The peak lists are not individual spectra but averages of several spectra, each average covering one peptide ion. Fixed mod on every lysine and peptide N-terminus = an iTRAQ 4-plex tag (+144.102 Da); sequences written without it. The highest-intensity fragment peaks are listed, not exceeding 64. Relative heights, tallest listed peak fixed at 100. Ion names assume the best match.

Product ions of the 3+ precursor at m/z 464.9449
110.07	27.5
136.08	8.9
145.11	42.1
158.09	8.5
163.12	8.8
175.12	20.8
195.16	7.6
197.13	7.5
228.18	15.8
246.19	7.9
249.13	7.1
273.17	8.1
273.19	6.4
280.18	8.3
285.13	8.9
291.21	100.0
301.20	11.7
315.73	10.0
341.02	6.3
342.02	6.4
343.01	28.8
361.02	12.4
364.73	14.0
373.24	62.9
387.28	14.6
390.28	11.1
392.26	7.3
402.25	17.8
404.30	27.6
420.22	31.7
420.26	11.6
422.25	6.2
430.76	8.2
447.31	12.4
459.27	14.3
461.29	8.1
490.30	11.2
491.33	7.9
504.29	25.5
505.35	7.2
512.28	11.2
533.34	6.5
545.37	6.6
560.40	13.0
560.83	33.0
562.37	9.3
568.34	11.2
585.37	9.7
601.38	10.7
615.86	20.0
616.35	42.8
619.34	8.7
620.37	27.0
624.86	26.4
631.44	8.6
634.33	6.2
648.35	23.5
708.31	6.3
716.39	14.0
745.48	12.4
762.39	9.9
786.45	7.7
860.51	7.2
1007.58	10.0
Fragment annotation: 145.11 (intact tag), 158.09 (y1-NH3), 175.12 (y1), 273.17 (b1), 364.73 (y5-NH3++), 373.24 (y5++), 430.76 (y6++), 447.31 (y2), 459.27 (precursor-NH3+++), 504.29 (y7++), 560.40 (y3), 560.83 (y8++), 631.44 (y4), 648.35 (b4), 745.48 (y5), 762.39 (b5), 860.51 (y6), 1007.58 (y7)
Ranking: {"QLFDNAIKR": "confident, 99%"}
Chemical formula: C57[13C]6H105N17[15N]2O16; Residues the ladder does not order: none

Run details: Organism(s): Plasmodium falciparum. Spectra were acquired by HCD fragmentation.